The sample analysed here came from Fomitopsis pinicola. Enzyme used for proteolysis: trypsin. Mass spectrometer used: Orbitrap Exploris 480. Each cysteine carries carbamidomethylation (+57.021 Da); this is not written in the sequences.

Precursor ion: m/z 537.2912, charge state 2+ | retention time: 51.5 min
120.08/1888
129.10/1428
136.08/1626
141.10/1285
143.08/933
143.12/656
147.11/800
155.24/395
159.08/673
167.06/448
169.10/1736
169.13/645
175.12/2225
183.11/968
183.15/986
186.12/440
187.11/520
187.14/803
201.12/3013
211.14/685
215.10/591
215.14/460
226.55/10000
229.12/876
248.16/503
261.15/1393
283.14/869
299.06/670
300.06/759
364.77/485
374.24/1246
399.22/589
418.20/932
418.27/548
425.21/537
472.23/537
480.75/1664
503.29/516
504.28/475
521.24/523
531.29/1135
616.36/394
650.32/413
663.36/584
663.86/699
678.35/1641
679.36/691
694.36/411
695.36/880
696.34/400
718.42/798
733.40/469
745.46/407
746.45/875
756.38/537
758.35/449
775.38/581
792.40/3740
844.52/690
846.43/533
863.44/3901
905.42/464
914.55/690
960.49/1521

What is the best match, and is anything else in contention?
- LPANFLQDR, firm, 99%

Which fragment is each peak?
[(175.12, "y1"), (418.20, "y3"), (531.29, "y4"), (678.35, "y5"), (792.40, "y6"), (863.44, "y7"), (960.49, "y8"), (480.75, "y8^2"), (211.14, "b2"), (775.38, "y6-NH3"), (472.23, "y8-NH3^2"), (183.15, "a2"), (283.14, "int(PAN)"), (120.08, "imm(F)")]
Likely interfering peptide: AAAEHLTPVTLELGGK, 3+, precursor 536.30. Ions: b2 143.08, y1 147.11, y3 261.15, y4 374.24, y5 503.29, y6 616.36